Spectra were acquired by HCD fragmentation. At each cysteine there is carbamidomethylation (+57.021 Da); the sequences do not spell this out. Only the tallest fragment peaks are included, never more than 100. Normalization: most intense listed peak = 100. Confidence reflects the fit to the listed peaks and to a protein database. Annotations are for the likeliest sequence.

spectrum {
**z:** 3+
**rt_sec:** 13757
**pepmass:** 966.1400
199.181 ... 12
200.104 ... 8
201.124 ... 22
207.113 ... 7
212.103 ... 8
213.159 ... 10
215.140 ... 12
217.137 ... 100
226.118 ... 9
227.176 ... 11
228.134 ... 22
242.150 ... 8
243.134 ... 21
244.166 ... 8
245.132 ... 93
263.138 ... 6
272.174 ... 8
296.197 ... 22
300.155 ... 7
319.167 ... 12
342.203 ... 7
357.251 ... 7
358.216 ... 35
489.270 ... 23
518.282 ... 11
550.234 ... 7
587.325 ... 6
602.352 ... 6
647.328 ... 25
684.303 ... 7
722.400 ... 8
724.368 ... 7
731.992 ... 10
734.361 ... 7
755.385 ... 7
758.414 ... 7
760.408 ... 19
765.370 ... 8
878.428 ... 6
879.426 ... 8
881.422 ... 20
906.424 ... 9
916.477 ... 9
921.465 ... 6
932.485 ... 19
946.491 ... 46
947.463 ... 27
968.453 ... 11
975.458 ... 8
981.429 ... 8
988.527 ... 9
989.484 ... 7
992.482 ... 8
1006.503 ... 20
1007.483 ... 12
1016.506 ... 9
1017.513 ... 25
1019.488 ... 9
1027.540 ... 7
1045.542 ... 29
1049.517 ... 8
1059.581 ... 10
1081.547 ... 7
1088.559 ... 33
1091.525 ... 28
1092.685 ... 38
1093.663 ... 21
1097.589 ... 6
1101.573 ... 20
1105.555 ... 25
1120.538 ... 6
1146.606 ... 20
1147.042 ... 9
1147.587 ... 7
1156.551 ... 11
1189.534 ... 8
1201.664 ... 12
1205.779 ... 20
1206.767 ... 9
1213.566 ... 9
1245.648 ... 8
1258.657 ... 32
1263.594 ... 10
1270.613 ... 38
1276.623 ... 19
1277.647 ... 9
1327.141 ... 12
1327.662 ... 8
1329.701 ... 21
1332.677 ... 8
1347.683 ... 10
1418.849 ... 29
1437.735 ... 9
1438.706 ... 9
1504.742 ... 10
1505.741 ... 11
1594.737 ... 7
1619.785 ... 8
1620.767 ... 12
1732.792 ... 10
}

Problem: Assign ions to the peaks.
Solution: 518.282 y4, 647.328 y5, 760.408 y6, 946.491 y7, 1045.542 y8, 1276.623 y10, 1504.742 y12, 1619.785 y13, 992.482 y16(2+), 1091.525 y18(2+), 1213.566 y20(2+), 245.132 b2, 358.216 b3, 1277.647 b11, 1505.741 b13, 1620.767 b14, 1027.540 y8-18, 1147.042 y19-18(2+), 217.137 a2, 300.155 internal-LDA, 342.203 internal-LLD

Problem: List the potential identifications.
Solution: MLLLDEPTNHLDLDACVWLEEELK, near certain

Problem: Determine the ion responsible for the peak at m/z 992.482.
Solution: At m/z 992.482 the ion is y16(2+), which denotes the last 16 residues (NHLDLDACVWLEEELK), charge 2+.

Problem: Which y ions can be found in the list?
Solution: y4, y5, y6, y7, y8, y10, y12, y13, y16, y18 and y20.